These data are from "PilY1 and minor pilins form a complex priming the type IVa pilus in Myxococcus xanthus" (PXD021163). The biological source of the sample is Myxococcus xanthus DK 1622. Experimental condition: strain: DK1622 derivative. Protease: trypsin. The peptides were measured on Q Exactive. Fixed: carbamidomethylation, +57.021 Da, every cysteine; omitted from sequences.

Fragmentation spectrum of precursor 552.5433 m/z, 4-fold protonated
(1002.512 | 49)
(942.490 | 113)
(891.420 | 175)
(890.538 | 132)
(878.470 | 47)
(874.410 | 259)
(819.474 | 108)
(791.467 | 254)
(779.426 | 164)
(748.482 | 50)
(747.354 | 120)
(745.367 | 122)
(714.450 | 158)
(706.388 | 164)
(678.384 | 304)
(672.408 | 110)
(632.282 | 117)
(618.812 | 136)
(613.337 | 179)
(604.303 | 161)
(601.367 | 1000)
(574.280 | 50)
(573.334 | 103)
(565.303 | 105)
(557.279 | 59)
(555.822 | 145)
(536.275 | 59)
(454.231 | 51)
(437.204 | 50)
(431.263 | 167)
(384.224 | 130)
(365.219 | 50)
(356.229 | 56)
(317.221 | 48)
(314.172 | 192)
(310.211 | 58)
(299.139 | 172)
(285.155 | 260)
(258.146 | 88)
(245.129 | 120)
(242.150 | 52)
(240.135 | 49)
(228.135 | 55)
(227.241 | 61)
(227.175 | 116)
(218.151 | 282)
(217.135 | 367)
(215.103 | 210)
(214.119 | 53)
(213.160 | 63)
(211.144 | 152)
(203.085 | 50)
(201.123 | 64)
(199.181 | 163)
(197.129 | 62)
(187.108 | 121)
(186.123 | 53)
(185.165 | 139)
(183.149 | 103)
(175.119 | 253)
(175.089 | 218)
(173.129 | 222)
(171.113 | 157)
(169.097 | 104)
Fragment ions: 218.151: y2 | 317.221: y3 | 431.263: y4 | 601.367: y6 | 714.450: y7 | 203.085: b2 | 632.282: b6 | 745.367: b7 | 874.410: b8 | 1002.512: b9 | 618.812: b11^2+ | 747.354: b13^2+ | 536.275: b14^3+ | 201.123: y2-NH3 | 779.426: y14-H2O^2+ | 574.280: b10-H2O^2+ | 175.089: a2 | 285.155: int GLN | 384.224: int GLNV
Best match: AMDRASLEKYAQELGLNVAK
Reliability: firm, 99%
Could also be: -
Calculated mass: 2206.1416 Da | Backbone bonds with an ion: 11 of 19 | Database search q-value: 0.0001 | Precursor neutral mass: 2206.144 Da | Order not shown by the fragments: A1-M2, D3-S6, Y10-A11, Q12-E13, G15-L16, A19-K20